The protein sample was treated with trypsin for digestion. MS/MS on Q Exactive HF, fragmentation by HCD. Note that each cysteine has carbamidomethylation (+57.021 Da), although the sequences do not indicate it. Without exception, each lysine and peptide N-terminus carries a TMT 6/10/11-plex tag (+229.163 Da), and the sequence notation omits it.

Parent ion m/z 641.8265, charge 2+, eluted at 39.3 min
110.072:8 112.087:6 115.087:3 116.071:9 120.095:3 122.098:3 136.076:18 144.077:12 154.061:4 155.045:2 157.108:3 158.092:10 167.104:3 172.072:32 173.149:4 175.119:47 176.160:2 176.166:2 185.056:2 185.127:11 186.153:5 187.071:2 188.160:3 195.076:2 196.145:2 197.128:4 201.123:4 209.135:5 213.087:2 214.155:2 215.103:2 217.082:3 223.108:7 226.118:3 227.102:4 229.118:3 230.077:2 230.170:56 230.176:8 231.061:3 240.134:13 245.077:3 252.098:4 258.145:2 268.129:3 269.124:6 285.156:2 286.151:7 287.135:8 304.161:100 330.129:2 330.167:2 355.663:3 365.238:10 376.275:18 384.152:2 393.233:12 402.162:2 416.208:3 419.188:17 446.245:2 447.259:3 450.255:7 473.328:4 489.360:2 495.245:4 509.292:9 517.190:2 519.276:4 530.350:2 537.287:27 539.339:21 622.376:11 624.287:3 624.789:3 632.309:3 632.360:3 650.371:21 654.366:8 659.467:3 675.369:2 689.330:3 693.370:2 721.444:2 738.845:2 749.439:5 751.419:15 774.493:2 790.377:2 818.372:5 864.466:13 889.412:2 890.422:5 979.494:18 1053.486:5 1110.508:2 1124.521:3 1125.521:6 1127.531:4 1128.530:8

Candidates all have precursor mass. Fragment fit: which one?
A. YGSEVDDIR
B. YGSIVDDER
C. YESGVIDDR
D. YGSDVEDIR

The answer is YGSIVDDER, option B. Matched b and y ions stand at 5 for A, 11 for B, 3 for C and 5 for D.

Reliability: very high
Explained peaks:
* 112.09 = imm R-NH3
* 136.08 = imm Y
* 157.11 = y1-H2O
* 158.09 = y1-NH3
* 175.12 = y1
* 201.12 = internal SI
* 215.10 = internal VD
* 217.08 = internal DE-CO
* 230.17 = intact tag
* 231.06 = internal DD
* 240.13 = internal GSI-H2O
* 245.08 = internal DE
* 258.15 = internal GSI
* 286.15 = y2-H2O
* 287.14 = y2-NH3
* 304.16 = y2
* 330.13 = internal VDD
* 365.24 = a1
* 393.23 = b1
* 402.16 = y3-NH3
* 419.19 = y3
* 450.26 = b2
* 509.29 = a3
* 517.19 = y4-NH3
* 519.28 = b3-H2O
* 537.29 = b3
* 622.38 = a4
* 632.36 = b4-H2O
* 650.37 = b4
* 721.44 = a5
* 749.44 = b5
* 864.47 = b6
* 890.42 = y8
* 979.49 = b7
Probably co-isolated: SEGEGEAASADDGSLNTSGAGPK, charge 4, m/z 642.06; its peaks: y1 376.28, b2 446.25, y2 473.33, y3 530.35, b4 632.31, b5 689.33, b6 818.37, b7 889.41